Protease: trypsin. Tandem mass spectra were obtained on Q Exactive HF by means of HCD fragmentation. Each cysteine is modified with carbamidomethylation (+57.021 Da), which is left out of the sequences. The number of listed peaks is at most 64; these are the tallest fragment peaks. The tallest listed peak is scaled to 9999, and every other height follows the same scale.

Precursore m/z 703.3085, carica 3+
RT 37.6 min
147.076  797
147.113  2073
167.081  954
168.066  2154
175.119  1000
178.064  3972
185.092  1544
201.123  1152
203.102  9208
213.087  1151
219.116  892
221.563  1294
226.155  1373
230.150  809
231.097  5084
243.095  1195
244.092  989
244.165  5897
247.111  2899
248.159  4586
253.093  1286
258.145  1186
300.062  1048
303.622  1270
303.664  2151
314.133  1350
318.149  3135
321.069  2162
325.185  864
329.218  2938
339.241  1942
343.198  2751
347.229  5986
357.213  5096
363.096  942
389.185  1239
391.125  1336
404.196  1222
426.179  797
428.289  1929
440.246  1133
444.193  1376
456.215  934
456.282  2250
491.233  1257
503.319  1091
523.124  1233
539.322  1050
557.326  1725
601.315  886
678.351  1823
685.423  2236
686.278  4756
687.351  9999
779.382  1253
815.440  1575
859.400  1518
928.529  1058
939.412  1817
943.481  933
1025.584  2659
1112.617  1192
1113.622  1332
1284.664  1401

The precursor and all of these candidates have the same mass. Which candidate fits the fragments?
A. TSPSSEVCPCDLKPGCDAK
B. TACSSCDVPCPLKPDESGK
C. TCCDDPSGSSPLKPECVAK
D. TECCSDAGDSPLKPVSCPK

Option D. Ion types: b and y; matched: 2 for A, 1 for B, 1 for C and 16 for D.

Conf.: almost certain
Peaks accounted for: y(1) at 147.113; a(2) at 203.102; b(2)-H2O at 213.087; y(2)-H2O at 226.155; b(2) at 231.097; internal DAG at 244.092; y(2) at 244.165; internal PLK at 339.241; internal CSD at 363.096; b(3) at 391.125; y(3) at 404.196; internal PVSC at 444.193; y(4) at 491.233; internal CCSD at 523.124; y(13)++ at 678.351; y(6) at 687.351; y(15)++ at 779.382; y(7) at 815.440; y(16)++ at 859.400; y(8) at 928.529; y(17)++ at 939.412; y(9) at 1025.584; y(10) at 1112.617; y(10) M+1 at 1113.622; y(12) at 1284.664